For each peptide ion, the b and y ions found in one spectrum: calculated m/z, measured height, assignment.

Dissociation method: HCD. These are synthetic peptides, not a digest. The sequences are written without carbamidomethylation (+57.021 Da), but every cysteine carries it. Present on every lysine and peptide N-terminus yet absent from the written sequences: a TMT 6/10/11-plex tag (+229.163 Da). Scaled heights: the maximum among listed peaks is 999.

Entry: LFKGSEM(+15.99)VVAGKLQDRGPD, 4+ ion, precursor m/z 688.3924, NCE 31
343.254 333 b1
444.220 999 y4
560.842 666 b6 2+
634.360 333 b7 2+
769.783 666 b15 3+

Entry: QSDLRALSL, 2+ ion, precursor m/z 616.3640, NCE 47
132.102 110 y1
219.134 190 y2
358.229 230 b1
415.240 120 b5 2+
445.261 140 b2
450.759 40 b6 2+
559.356 440 y5
560.288 999 b3
672.440 460 y6
673.372 100 b4
787.467 40 y7
874.499 60 y8

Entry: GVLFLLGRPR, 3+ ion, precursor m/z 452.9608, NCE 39
175.119 160 y1
243.151 40 y4 2+
272.172 190 y2
287.192 130 b1
299.693 70 y5 2+
356.235 40 y6 2+
386.260 689 b2
428.273 10 y3
429.769 50 y7 2+
485.294 180 y4
486.311 90 y8 2+
499.344 999 b3
535.845 20 y9 2+
543.355 20 b8 2+
591.882 20 b9 2+
598.378 190 y5
646.413 599 b4
711.462 110 y6
759.497 110 b5
858.531 80 y7
929.602 30 b7
971.615 40 y8

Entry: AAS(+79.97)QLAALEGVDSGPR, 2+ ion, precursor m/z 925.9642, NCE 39
175.119 220 y1
272.172 60 y2
301.207 440 b1
329.193 70 y3
372.244 180 b2
416.225 999 y4
531.252 50 y5
687.342 160 y7
780.385 10 b5
816.385 40 y8
851.423 20 b6
922.460 20 b7
929.469 50 y9
1000.506 70 y10
1071.543 90 y11
1184.627 50 y12
1312.686 30 y13
1320.676 20 b11
1579.757 10 b14

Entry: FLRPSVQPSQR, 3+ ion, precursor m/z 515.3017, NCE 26
175.119 579 y1
244.135 110 y4 2+
323.716 859 b3 2+
415.758 120 b5 2+
449.741 130 y8 2+
465.292 110 b6 2+
487.262 639 y4
490.323 100 b2
529.321 919 b7 2+
584.333 120 y10 2+
615.321 290 y5
621.364 400 b9 2+
646.424 60 b3
685.393 999 b10 2+
898.474 390 y8

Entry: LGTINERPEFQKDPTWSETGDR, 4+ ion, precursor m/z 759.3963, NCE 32
175.119 120 y1
343.254 20 b1
448.215 50 y4
501.323 20 b3
507.301 70 b7 2+
614.407 20 b4
620.348 30 b9 2+
624.696 10 b12 3+
663.039 999 b13 3+
726.697 30 y16 3+
728.450 20 b5
729.072 30 b15 3+
791.099 20 b16 3+
820.109 20 b17 3+
850.369 20 y7
857.493 20 b6
863.123 60 b18 3+
898.110 30 y21 3+
898.444 70 y13 2+
954.155 130 b21 3+
994.054 30 b13 2+
1011.492 70 y15 2+
1048.469 330 y9

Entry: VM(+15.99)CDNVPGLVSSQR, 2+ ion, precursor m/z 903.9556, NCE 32
175.119 300 y1
303.178 40 y2
329.239 819 b1
390.210 50 y3
477.242 170 y4
576.310 80 y5
689.394 50 y6
746.416 80 y7
751.332 220 b4
843.468 999 y8
865.375 180 b5
942.537 130 y9
964.443 400 b6
1056.580 759 y10
1118.517 40 b8
1171.607 130 y11
1231.601 60 b9
1330.670 60 b10
1331.637 160 y12
1417.702 20 b11
1478.673 130 y13
1632.792 50 b13

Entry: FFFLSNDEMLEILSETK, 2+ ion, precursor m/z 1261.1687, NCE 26
376.276 619 y1
377.239 649 b1
477.323 649 y2
524.307 609 b2
606.366 330 y3
671.375 919 b3
693.398 909 y4
784.460 999 b4
806.482 729 y5
871.492 450 b5
919.566 589 y6
985.534 200 b6
1048.609 579 y7
1100.561 679 b7
1161.693 420 y8
1292.733 240 y9
1360.645 390 b9
1421.776 559 y10
1473.729 240 b10
1536.803 120 y11
1602.771 440 b11
1650.846 210 y12
1715.855 240 b12
1737.878 470 y13
1828.939 170 b13
1850.962 150 y14
1915.971 90 b14

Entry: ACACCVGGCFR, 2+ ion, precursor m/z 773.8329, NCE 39
175.119 999 y1
301.207 270 b1
461.238 250 b2
532.275 110 b3
596.261 130 y5
692.306 190 b4
852.336 350 b5
855.360 70 y7
951.405 80 b6
1008.426 100 b7
1015.391 80 y8
1065.448 130 b8
1086.428 90 y9
1246.458 170 y10

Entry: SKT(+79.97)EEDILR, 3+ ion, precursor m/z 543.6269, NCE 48
175.119 999 y1
288.203 120 y2
317.202 90 b1
337.734 50 b2 2+
401.287 599 y3
516.314 130 y4
614.797 30 b6 2+
645.357 70 y5
774.399 40 y6

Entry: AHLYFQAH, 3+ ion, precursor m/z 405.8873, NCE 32
156.077 500 y1
219.637 160 b2 2+
227.114 250 y2
276.179 100 b3 2+
301.207 380 b1
355.172 50 y3
357.710 60 b4 2+
431.245 30 b5 2+
438.266 999 b2
502.241 150 y4
551.350 260 b3
665.304 90 y5
714.414 120 b4
861.482 60 b5

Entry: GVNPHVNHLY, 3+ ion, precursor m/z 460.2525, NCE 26
182.081 70 y1
295.165 100 y2
367.711 120 b5 2+
386.260 50 b2
417.245 100 b6 2+
432.224 20 y3
440.227 50 y7 2+
474.267 400 b7 2+
500.303 270 b3
542.796 999 b8 2+
546.267 20 y4
597.356 30 b4
599.338 60 b9 2+
645.336 40 y5
734.415 40 b5
782.394 40 y6
833.483 80 b6
879.447 10 y7
947.526 80 b7

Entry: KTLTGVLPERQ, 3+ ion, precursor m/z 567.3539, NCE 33
147.076 120 y1
265.140 30 y4 2+
294.218 140 b1 2+
303.178 250 y2
321.682 20 y5 2+
344.742 230 b2 2+
401.284 440 b3 2+
451.807 290 b4 2+
480.318 220 b5 2+
529.273 300 y4
529.852 709 b6 2+
586.394 999 b7 2+
634.921 10 b8 2+
642.357 120 y5
699.442 240 b9 2+
741.425 40 y6
798.447 140 y7
899.495 200 y8
1012.579 30 y9
1058.697 40 b6
1113.626 40 y10
1171.781 20 b7

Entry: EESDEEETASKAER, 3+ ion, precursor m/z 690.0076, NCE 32
175.119 390 y1
304.162 30 y2
359.213 100 b1
366.732 20 y4 2+
375.199 30 y3
410.248 40 y5 2+
445.766 50 y6 2+
488.255 90 b2
496.290 440 y7 2+
560.812 320 y8 2+
575.287 30 b3
625.333 270 y9 2+
689.854 999 y10 2+
790.884 170 y12 2+
819.357 220 b5
819.489 30 y5
847.412 160 b11 2+
855.405 170 y13 2+
882.931 120 b12 2+
947.452 679 b13 2+
991.573 60 y7
1077.442 210 b7
1178.490 50 b8